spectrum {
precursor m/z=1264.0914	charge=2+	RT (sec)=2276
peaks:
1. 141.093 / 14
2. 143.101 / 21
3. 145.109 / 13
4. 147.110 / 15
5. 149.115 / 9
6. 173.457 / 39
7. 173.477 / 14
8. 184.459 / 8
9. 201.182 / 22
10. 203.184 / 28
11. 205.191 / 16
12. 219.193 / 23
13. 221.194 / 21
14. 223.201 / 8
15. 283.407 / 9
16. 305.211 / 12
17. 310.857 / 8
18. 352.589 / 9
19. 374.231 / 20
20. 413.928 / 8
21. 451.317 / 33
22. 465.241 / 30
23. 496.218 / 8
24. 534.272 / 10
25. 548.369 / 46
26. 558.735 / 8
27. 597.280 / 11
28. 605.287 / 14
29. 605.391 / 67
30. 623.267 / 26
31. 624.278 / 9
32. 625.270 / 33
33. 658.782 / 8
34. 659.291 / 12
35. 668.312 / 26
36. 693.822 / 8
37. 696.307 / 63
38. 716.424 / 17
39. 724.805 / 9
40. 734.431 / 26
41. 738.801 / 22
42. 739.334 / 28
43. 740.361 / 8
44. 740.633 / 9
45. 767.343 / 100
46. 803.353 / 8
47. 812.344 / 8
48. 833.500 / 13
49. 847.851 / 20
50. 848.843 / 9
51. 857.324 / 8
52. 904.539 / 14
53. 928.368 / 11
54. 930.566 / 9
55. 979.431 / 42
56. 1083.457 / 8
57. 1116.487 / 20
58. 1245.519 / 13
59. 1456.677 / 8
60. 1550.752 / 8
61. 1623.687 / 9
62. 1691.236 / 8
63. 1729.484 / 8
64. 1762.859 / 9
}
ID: [iTRAQ8plex]-C[Carbamidomethyl]C[Carbamidomethyl]AAPDHEAC[Carbamidomethyl]FAVEGPK[iTRAQ8plex]
Confidence in the match: 99%
Chemical formula: C93[13C]14H167N29[15N]2O33S3
Monoisotopic mass: 2526.1915 Da
Mass error: -9.2 ppm
Explained intensity: 55%
Cleavages seen: 15 of 16
Measured neutral mass: 2526.168 Da
Fragment matches: 767.343 -> b_4+, 605.391 -> y_3+, 696.307 -> b_3+, 548.369 -> y_2+, 979.431 -> b_6+, 625.270 -> b_2+, 451.317 -> y_1+, 465.241 -> b_1+, 734.431 -> y_4+, 623.267 -> b_8++, 668.312 -> a_3+, 738.801 -> b_10++, 847.851 -> b_12++, 1116.487 -> b_7+, 716.424 -> y_4-H2O+, 904.539 -> y_6+, 833.500 -> y_5+, 1245.519 -> b_8+, 305.211 -> cleaved tag, 597.280 -> a_2+, 812.344 -> b_11++, 658.782 -> b_9++

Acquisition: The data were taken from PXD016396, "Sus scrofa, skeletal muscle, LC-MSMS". The origin of the sample is Sus scrofa domesticus. The sample: run type: fraction series; strain: Duroc x Landrace x Large White crossbred; material: longissimus dorsi skeletal muscle; multiplexed diets: control (1.31% lysine), lysine deficiency (0.83% lysine), lysine rescue, pooled reference; fraction: 8. Digestion was done with trypsin. Precursors were fragmented using HCD; instrument: Orbitrap Fusion.